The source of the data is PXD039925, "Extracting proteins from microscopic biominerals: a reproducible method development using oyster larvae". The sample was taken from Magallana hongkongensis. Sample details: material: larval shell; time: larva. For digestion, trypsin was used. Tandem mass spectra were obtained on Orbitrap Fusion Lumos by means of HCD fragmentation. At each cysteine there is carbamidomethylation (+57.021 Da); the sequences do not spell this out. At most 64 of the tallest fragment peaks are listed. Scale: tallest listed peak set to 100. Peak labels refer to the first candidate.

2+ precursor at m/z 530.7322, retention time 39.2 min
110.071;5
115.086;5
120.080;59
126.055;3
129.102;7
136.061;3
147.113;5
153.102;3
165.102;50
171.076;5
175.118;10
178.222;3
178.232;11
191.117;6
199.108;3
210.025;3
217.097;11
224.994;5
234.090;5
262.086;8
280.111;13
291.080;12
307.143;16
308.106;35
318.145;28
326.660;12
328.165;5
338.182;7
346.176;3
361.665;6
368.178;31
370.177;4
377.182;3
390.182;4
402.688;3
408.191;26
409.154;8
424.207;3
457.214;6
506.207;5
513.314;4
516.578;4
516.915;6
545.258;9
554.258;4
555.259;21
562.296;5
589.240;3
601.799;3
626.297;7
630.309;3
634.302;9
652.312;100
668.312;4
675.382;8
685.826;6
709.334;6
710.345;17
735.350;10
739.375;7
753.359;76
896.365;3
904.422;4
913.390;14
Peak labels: y5 652.312, y6 753.359, imm. F 120.080, b2 308.106, y6-18^2+ 368.178, y5-17^2+ 318.145, y3 408.191, y4 555.259, y2 307.143, y7 913.390, a2 280.111, y5^2+ 326.660, y6-18 735.350, y5-18 634.302, internal-CT 262.086, b3 409.154, y1-18 129.102, b4 506.207, y1 147.113, internal-CT-28 234.090, internal-TPF-18 328.165, y3-18 390.182, internal-TPF 346.176, y7-17 896.365, internal-TP 199.108, y6^2+ 377.182
Candidate sequences:
1. FCTPFTCK (very strong)
Calculated mass: 1059.4518 Da | Explained intensity: 66% | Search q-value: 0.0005 | Stretches of unproven order: none